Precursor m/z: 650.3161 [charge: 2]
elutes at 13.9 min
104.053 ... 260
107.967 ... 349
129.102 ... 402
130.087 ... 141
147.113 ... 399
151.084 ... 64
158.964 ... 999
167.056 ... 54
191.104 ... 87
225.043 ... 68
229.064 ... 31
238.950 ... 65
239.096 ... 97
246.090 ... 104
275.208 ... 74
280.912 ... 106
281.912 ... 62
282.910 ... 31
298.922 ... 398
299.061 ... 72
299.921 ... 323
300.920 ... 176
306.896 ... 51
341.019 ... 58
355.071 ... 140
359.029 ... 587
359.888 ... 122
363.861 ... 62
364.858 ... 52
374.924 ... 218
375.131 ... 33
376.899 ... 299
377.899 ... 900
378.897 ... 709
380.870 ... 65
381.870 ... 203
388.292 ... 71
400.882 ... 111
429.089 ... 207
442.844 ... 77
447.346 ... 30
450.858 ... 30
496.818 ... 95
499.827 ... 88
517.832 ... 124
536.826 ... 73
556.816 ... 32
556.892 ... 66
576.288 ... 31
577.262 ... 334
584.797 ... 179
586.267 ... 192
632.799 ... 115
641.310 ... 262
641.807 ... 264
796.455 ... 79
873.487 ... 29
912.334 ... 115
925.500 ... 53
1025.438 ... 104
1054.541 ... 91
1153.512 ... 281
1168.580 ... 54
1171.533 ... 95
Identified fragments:
129.10  y1-H2O+
147.11  y1+
577.26  b9++
1153.51  b9+
641.81  precursor-NH3++
641.31  precursor-H2O++
104.05  immonium M
584.80  y9++
130.09  y1-NH3+
912.33  b7+
246.09  b2+
1054.54  y8+
796.46  y6+
275.21  y2+
388.29  y3+
1168.58  y9+
925.50  y7+
375.13  b3+
576.29  y9-NH3++
229.06  b2-NH3+
Match: MNEEKEELKK + a sodium ion in place of a proton (+21.982 Da) (site open)
Assignment confidence: good
From protein: TNFAIP3-interacting protein 1 (TNIP1, Q15025); Location: 483-492; Organism: Homo sapiens

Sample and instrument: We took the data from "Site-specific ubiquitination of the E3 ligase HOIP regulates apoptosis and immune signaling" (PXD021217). Origin (species): Homo sapiens. Conditions of this sample: strain: HEK293T; material: cells; extract: GST-linear TUBE pulldown, in-gel tryptic digest. Digestion of the proteins employed trypsin. Spectra from Q Exactive, fragmentation method HCD.